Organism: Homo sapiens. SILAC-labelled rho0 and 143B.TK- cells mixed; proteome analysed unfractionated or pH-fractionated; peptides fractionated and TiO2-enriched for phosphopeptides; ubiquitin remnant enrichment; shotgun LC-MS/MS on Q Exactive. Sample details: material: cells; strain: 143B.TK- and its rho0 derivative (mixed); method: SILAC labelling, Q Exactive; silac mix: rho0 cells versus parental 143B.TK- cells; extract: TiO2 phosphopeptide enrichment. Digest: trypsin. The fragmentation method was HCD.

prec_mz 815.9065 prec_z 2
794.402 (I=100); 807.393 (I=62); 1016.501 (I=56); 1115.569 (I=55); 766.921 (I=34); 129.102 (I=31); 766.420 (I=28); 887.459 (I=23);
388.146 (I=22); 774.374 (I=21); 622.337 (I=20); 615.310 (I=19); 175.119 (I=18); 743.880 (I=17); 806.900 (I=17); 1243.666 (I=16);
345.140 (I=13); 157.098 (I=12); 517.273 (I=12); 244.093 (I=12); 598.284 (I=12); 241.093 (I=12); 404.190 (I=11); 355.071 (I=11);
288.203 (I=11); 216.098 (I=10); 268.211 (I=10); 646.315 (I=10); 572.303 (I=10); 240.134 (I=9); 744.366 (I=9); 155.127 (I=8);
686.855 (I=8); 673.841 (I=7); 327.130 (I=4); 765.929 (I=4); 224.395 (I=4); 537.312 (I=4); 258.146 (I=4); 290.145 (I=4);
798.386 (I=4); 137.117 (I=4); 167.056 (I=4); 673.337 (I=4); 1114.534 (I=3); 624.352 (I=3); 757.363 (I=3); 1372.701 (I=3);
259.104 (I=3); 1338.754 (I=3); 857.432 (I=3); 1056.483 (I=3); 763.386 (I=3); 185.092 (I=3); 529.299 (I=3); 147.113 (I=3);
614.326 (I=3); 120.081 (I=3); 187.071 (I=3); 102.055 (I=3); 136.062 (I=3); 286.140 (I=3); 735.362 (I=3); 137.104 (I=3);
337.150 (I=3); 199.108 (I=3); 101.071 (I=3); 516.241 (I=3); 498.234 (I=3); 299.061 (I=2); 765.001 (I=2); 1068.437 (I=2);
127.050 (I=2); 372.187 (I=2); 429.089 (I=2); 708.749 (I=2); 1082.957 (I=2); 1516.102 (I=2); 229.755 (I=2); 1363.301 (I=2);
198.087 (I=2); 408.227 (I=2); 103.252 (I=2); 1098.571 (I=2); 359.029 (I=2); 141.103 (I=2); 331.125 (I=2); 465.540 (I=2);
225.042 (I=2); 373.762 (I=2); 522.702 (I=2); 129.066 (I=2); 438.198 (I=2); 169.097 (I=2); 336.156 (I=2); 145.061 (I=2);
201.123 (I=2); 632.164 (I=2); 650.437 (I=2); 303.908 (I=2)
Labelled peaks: 175.119 y1 +R | 290.145 y2 +D | 404.190 y3 +N | 517.273 y4 +L | 646.315 y5 +E | 774.374 y6 +Q | 887.459 y7 +L | 1016.501 y8 +E | 1115.569 y9 +V | 1243.666 y10 +K | 622.337 y10 2+ | 1372.701 y11 +E | 686.855 y11 2+ | 743.880 y12 2+ +N | 145.061 b1 +(+43.01)-T | 259.104 b2 +N | 388.146 b3 +E | 516.241 b4 +K | 615.310 b5 +V | 857.432 b7 +EL | 1114.534 b9 +QE | 735.362 y12-NH3 2+ | 241.093 b2-H2O | 498.234 b4-H2O | 598.284 b5-NH3 | 806.900 precursor-H2O 2+ | 807.393 precursor-NH3 2+ | 216.098 int(NE-CO) | 240.134 int(EK-H2O) | 244.093 int(NE) | 258.146 int(EK) | 372.187 int(NEK) | 101.071 immonium Q | 102.055 immonium E
First choice: (+43.01)-TNEKVELQELNDR
Confidence: 0.99
Modified residues: carbamylation on the N-terminus; Chemical formula: C66H111N21O27; Calculated monoisotopic mass: 1629.7958 Da; Error: +1.6 ppm; Precursor neutral mass: 1629.798 Da; Order taken from the database: none